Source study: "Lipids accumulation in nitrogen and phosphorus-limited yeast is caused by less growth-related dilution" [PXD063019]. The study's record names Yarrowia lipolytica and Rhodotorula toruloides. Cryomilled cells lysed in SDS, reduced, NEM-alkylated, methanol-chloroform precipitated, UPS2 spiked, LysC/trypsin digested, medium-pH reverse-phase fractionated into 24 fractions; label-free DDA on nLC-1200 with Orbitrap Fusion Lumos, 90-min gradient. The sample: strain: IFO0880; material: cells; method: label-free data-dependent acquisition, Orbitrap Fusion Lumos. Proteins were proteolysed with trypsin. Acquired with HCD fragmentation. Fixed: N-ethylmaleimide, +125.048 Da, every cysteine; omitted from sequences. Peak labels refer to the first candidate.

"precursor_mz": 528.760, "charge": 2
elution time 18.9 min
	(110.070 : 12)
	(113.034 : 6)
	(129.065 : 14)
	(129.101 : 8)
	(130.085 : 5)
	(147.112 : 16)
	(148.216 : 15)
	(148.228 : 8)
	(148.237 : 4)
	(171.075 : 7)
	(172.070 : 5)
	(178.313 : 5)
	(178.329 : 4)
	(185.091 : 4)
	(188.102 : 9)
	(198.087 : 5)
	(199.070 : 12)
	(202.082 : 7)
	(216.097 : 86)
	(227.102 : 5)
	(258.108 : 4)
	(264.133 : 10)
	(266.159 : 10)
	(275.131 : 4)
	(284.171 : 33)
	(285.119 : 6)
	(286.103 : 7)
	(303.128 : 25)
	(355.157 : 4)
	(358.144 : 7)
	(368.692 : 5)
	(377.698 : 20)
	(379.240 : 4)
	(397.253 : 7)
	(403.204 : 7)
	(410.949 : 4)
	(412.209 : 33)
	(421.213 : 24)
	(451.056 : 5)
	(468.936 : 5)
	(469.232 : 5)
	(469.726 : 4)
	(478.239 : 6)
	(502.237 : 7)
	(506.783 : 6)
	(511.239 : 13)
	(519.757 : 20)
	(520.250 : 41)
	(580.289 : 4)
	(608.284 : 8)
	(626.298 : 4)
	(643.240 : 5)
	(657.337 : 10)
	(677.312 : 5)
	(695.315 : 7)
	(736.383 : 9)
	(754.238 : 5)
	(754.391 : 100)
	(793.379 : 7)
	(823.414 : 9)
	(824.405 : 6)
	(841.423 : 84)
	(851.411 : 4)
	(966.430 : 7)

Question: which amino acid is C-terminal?
It is lysine (K).

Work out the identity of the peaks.
y1+ +K	147.112
y2+ +H	284.171
y3+ +I	397.253
y5+ +EM	657.337
y6+ +P	754.391
y6++	377.698
y7+ +S	841.423
y7++	421.213
y8++ +N	478.239
b2+ +TN	216.097
b3+ +S	303.128
y1-H2O+	129.101
y1-NH3+	130.085
y2-H2O+	266.159
y3-H2O+	379.240
y6-H2O+	736.383
y6-H2O++	368.692
y7-H2O+	823.414
y7-H2O++	412.209
y8-H2O++	469.232
y8-NH3++	469.726
b2-H2O+	198.087
b2-NH3+	199.070
b3-H2O+	285.119
b3-NH3+	286.103
b6-NH3+	643.240
a2+	188.102
a3+	275.131
precursor-H2O++	519.757
precursor-NH3++	520.250
internal-SP	185.091
internal-NS	202.082
internal-PE	227.102
internal-PEM	358.144
internal-PEMIH	608.284
imm(H)	110.070

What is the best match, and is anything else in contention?
TNSPEMIHK
Conf.: high

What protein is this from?
Pyruvate kinase (Rt10032_c21g6476, A0A511KQ11, Rhodotorula toruloides), residues 86 to 94 (not unique: other genes encoding it, 2).

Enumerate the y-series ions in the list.
y1, y2, y3, y5, y6, y7 and y8.